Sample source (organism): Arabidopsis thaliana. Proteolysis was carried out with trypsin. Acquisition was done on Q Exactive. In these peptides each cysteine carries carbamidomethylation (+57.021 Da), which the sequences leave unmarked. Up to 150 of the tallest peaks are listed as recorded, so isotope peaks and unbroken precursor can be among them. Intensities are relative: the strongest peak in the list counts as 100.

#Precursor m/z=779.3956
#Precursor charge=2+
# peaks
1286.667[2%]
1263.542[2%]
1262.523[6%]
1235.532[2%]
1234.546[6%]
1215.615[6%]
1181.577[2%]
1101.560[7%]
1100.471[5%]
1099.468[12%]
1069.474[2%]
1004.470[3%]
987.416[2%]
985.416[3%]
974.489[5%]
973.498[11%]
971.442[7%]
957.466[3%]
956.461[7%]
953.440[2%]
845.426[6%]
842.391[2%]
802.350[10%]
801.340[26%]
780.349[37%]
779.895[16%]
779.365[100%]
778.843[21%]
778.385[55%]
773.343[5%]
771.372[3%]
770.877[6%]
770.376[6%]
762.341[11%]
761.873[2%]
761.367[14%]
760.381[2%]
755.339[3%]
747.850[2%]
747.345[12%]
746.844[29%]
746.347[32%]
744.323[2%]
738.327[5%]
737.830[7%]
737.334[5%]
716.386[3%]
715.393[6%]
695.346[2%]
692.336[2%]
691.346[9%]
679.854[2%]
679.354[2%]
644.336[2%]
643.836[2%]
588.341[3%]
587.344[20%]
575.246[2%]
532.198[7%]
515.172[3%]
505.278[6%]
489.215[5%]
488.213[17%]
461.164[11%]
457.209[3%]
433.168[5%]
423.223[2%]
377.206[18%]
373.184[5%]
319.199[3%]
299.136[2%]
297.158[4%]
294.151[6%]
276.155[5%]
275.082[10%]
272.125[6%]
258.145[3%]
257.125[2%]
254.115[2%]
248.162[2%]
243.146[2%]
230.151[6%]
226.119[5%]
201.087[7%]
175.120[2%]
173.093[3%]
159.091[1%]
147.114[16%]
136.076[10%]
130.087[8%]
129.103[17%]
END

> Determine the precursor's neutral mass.
In daltons, 1556.777, from (m/z − 1.00728) × 2.

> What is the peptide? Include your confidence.
EAAANKQEEPITEK
Confidence: 0.99

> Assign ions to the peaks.
587.344 is y5, 377.206 is y3, 129.103 is y1-H2O, 147.114 is y1, 973.498 is y8, 130.087 is y1-NH3, 956.461 is y8-NH3, 1101.560 is y9, 971.442 is b9, 201.087 is b2, 770.877 is p-NH3²⁺, 770.376 is p-H2O²⁺, 845.426 is y7, 272.125 is b3, 1215.615 is y10, 276.155 is y2, 457.209 is b5, 957.466 is y8-NH3 isotope, 771.372 is p-NH3²⁺ isotope, 173.093 is a2, 716.386 is y6, 258.145 is y2-H2O, 695.346 is b7-H2O, 257.125 is int(AAN), 254.115 is b3-H2O, 953.440 is b9-H2O, 1181.577 is b11, 1286.667 is y11, 679.354 is y12²⁺, 644.336 is y11²⁺ isotope, 842.391 is b8, 679.854 is y12²⁺ isotope, 643.836 is y11²⁺, 423.223 is y7²⁺

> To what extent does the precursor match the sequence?
By calculation the m/z is 779.3914, which means an error of +5.4 ppm.

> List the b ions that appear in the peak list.
b2, b3, b5, b8, b9 and b11.

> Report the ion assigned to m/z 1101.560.
The peak at m/z 1101.560 is y9: the last 9 residues (KQEEPITEK), charge 1+.